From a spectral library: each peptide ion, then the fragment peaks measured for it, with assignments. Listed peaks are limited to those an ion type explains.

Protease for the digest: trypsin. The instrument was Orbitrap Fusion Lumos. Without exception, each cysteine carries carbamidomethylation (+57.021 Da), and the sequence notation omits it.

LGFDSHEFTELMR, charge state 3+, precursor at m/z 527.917
* 143.118: 5 a2
* 171.113: 10 b2
* 175.119: 11 y1
* 177.103: 9 internal GF-CO
* 205.097: 5 internal GF
* 225.099: 9 internal SH
* 263.103: 3 internal FD
* 267.109: 5 internal HE
* 289.134: 3 y2-NH3
* 306.160: 5 y2
* 320.126: 4 internal GFD
* 340.127: 3 internal DSH
* 354.142: 5 internal SHE
* 419.245: 10 y3
* 548.286: 9 y4
* 649.338: 22 y5
* 796.401: 66 y6
* 907.439: 9 y7-H2O
* 925.446: 94 y7
* 1062.503: 61 y8
* 1131.522: 5 y9-H2O
* 1149.536: 43 y9
* 1163.500: 3 b10
* 1246.555: 4 y10-H2O
* 1264.563: 34 y10
* 1393.615: 3 y11-H2O
* 1411.632: 19 y11
* 1450.649: 19 y12-H2O
* 1468.661: 100 y12
Match confidence: 99%

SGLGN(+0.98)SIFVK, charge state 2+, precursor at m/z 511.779
* 117.065: 4 a2
* 120.080: 4 immonium F
* 129.102: 4 y1-H2O
* 130.086: 3 y1-NH3
* 143.118: 9 internal GL-CO
* 145.061: 6 b2
* 147.112: 8 y1
* 171.113: 5 internal GL
* 173.129: 1 internal SI-CO
* 201.123: 2 internal SI
* 219.149: 2 internal FV-CO
* 230.150: 1 a3
* 240.133: 1 b3-H2O
* 242.077: 1 internal GN(+0.98)S-H2O
* 246.181: 9 y2
* 247.144: 1 internal FV
* 258.144: 4 b3
* 260.088: 2 internal GN(+0.98)S
* 261.159: 2 internal IF
* 298.140: 3 internal N(+0.98)SI-H2O
* 315.167: 1 b4
* 316.152: 1 internal N(+0.98)SI
* 348.192: 4 internal SIF
* 373.172: 3 internal LGN(+0.98)S
* 393.250: 16 y3
* 463.220: 2 internal N(+0.98)SIF
* 506.334: 5 y4
* 593.366: 17 y5
* 612.297: 1 b7-H2O
* 708.393: 17 y6
* 747.406: 3 y7-H2O
* 759.369: 1 b8-H2O
* 765.415: 100 y7
* 878.501: 6 y8
* 917.508: 1 y9-H2O
* 935.516: 5 y9
Match confidence: 99%

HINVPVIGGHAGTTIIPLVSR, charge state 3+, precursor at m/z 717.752
* 169.134: 6 internal VP-CO
* 175.119: 9 y1
* 197.129: 9 internal VP
* 211.144: 5 internal IP
* 223.156: 58 a2
* 228.135: 7 internal IN
* 251.150: 31 b2
* 310.213: 7 internal PVI
* 347.183: 22 b3-H2O
* 365.194: 13 b3
* 397.246: 5 internal PLVS
* 436.265: 9 a4
* 464.262: 27 b4
* 533.319: 10 a5
* 554.331: 9 y5-NH3
* 561.314: 11 b5
* 571.357: 46 y5
* 660.379: 10 b6
* 684.441: 18 y6
* 797.527: 15 y7
* 887.510: 21 b9
* 898.573: 25 y8
* 996.575: 16 a10
* 999.620: 19 y9
* 1024.568: 17 b10
* 1038.626: 7 y10-H2O
* 1056.639: 100 y10
* 1095.600: 4 b11
* 1127.678: 77 y11
* 1264.742: 17 y12
* 1321.757: 12 y13
* 1336.702: 5 b14-H2O
* 1378.783: 53 y14
* 1491.874: 39 y15
* 1669.975: 12 y17-H2O
* 1687.992: 90 y17
* 1787.054: 5 y18
Match confidence: 99%